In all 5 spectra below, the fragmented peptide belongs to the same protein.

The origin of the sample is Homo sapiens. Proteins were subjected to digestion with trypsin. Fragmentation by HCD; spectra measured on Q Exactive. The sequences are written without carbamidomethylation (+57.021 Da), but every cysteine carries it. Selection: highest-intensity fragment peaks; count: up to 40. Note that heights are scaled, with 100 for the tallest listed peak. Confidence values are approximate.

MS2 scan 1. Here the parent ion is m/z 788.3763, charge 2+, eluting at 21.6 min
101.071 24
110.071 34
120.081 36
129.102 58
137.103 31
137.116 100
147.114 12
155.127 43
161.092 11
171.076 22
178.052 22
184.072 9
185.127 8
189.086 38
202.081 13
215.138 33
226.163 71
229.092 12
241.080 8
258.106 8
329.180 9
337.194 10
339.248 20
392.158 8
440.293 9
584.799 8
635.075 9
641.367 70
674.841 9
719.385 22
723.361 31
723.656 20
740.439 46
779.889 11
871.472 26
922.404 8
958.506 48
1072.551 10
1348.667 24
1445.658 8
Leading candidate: TSSNNNSMVSNTLAK[+8.0142] (prob. 0.99)
Fragment annotation:
101.071 24 ?
110.071 34 ?
120.081 36 ?
129.102 58 ?
137.103 31 ?
137.116 100 y1-H2O
147.114 12 ?
155.127 43 y1
161.092 11 a2
171.076 22 b2-H2O
178.052 22 ?
184.072 9 internal SN-H2O
185.127 8 internal LA
189.086 38 b2
202.081 13 internal SN
215.138 33 internal TL
226.163 71 y2
229.092 12 internal NN
241.080 8 ?
258.106 8 b3-H2O
329.180 9 internal NTL
337.194 10 ?
339.248 20 y3
392.158 8 ?
440.293 9 y4
584.799 8 y11-H2O^2+
635.075 9 ?
641.367 70 y6
674.841 9 ?
719.385 22 ?
723.361 31 ?
723.656 20 ?
740.439 46 y7
779.889 11 ?
871.472 26 y8
922.404 8 ?
958.506 48 y9
1072.551 10 y10
1348.667 24 ?
1445.658 8 ?

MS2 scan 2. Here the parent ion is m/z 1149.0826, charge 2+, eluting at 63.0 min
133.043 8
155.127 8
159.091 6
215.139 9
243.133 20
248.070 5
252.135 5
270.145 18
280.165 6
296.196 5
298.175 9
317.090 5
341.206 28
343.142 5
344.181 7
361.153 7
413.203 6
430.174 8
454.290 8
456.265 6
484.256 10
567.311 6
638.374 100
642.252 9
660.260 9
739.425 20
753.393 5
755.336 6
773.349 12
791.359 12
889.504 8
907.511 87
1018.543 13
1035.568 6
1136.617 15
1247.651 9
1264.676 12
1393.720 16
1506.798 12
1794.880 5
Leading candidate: IETSCSLLEQTQPATPSLWK[+8.0142] (prob. 0.99)
Fragment annotation:
133.043 8 immonium C(cam)
155.127 8 y1
159.091 6 immonium W
215.139 9 a2
243.133 20 b2
248.070 5 internal SC
252.135 5 internal PAT-H2O
270.145 18 internal PAT
280.165 6 internal PSL-H2O
296.196 5 ?
298.175 9 internal PSL
317.090 5 ?
341.206 28 y2
343.142 5 internal CSL-H2O
344.181 7 b3
361.153 7 internal CSL
413.203 6 b4-H2O
430.174 8 ?
454.290 8 y3
456.265 6 ?
484.256 10 internal PSLW
567.311 6 internal PATPSL
638.374 100 y5
642.252 9 ?
660.260 9 b6-H2O
739.425 20 y6
753.393 5 ?
755.336 6 ?
773.349 12 b7-H2O
791.359 12 b7
889.504 8 y8-H2O
907.511 87 y8
1018.543 13 y9-NH3
1035.568 6 y9
1136.617 15 y10
1247.651 9 y11-NH3
1264.676 12 y11
1393.720 16 y12
1506.798 12 y13
1794.880 5 ?

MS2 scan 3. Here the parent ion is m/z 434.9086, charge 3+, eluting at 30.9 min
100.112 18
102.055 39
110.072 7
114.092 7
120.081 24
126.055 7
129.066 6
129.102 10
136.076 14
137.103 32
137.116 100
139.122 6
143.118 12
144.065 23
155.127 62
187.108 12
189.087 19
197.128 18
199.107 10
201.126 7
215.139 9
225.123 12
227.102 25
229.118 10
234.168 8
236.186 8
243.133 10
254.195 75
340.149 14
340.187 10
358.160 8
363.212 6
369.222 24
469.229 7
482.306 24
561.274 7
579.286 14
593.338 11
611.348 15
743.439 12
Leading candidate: DTK[+8.0142]PELEIDVK[+8.0142] (prob. 0.99)
Fragment annotation:
100.112 18 ?
102.055 39 immonium E
110.072 7 ?
114.092 7 ?
120.081 24 ?
126.055 7 ?
129.066 6 ?
129.102 10 ?
136.076 14 ?
137.103 32 ?
137.116 100 y1-H2O
139.122 6 ?
143.118 12 ?
144.065 23 ?
155.127 62 y1
187.108 12 ?
189.087 19 a2
197.128 18 ?
199.107 10 ?
201.126 7 ?
215.139 9 ?
225.123 12 ?
227.102 25 ?
229.118 10 ?
234.168 8 ?
236.186 8 y2-H2O
243.133 10 ?
254.195 75 y2
340.149 14 internal EID-H2O
340.187 10 internal PEL
358.160 8 internal EID
363.212 6 internal K[+8.0142]PE
369.222 24 y3
469.229 7 internal PELE
482.306 24 y4
561.274 7 b5-H2O
579.286 14 b5
593.338 11 y5-H2O
611.348 15 y5
743.439 12 ?

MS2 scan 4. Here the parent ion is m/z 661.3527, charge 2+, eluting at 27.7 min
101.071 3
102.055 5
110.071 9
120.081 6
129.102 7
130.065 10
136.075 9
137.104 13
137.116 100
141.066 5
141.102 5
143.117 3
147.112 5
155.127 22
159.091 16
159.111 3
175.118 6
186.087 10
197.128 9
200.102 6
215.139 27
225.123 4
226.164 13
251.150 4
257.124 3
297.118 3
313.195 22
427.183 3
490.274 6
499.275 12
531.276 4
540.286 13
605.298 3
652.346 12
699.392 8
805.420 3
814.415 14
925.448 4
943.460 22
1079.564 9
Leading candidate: ELK[+8.0142]EDSLWSAK[+8.0142] (prob. 0.99)
Fragment annotation:
101.071 3 ?
102.055 5 a1
110.071 9 ?
120.081 6 ?
129.102 7 ?
130.065 10 ?
136.075 9 ?
137.104 13 ?
137.116 100 y1-H2O
141.066 5 ?
141.102 5 ?
143.117 3 ?
147.112 5 ?
155.127 22 y1
159.091 16 immonium W
159.111 3 ?
175.118 6 ?
186.087 10 ?
197.128 9 ?
200.102 6 ?
215.139 27 a2
225.123 4 b2-H2O
226.164 13 y2
251.150 4 ?
257.124 3 ?
297.118 3 ?
313.195 22 y3
427.183 3 ?
490.274 6 b4-H2O
499.275 12 y4
531.276 4 y9-H2O^2+
540.286 13 y9^2+
605.298 3 b5-H2O
652.346 12 p-H2O^2+
699.392 8 y6
805.420 3 b7-H2O
814.415 14 y7
925.448 4 y8-H2O
943.460 22 y8
1079.564 9 y9

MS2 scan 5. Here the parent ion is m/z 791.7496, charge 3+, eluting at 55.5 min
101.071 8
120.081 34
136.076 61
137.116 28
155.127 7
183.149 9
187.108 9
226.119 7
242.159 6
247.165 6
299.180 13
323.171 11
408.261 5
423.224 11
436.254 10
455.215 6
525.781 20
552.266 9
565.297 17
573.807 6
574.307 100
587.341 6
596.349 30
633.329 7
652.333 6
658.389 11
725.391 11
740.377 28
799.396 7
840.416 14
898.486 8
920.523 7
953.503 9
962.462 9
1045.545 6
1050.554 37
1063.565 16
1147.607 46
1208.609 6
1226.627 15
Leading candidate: K[+8.0142]QPPQIESFYPPLDEPSIGSK[+8.0142] (prob. 0.99)
Fragment annotation:
101.071 8 immonium Q
120.081 34 immonium F
136.076 61 immonium Y
137.116 28 y1-H2O
155.127 7 y1
183.149 9 ?
187.108 9 ?
226.119 7 internal QP
242.159 6 y2
247.165 6 b2-H2O
299.180 13 y3
323.171 11 internal QPP
408.261 5 ?
423.224 11 internal PPLD
436.254 10 internal PPQI
455.215 6 internal PLDE
525.781 20 y10^2+
552.266 9 internal PPLDE
565.297 17 y11-H2O^2+
573.807 6 ?
574.307 100 y11^2+
587.341 6 b5
596.349 30 y6
633.329 7 ?
652.333 6 internal PPQIES
658.389 11 ?
725.391 11 y7
740.377 28 ?
799.396 7 ?
840.416 14 y8
898.486 8 b8-H2O
920.523 7 ?
953.503 9 y9
962.462 9 ?
1045.545 6 ?
1050.554 37 y10
1063.565 16 b9
1147.607 46 y11
1208.609 6 b10-H2O
1226.627 15 b10

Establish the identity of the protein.
Nibrin (NBN, O60934).

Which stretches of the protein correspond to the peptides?
KQPPQIESFYPPLDEPSIGSK (188-208), TSSNNNSMVSNTLAK (409-423), IETSCSLLEQTQPATPSLWK (483-502), DTKPELEIDVK (569-579), ELKEDSLWSAK (625-635).

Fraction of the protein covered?
78/754 residues (10%).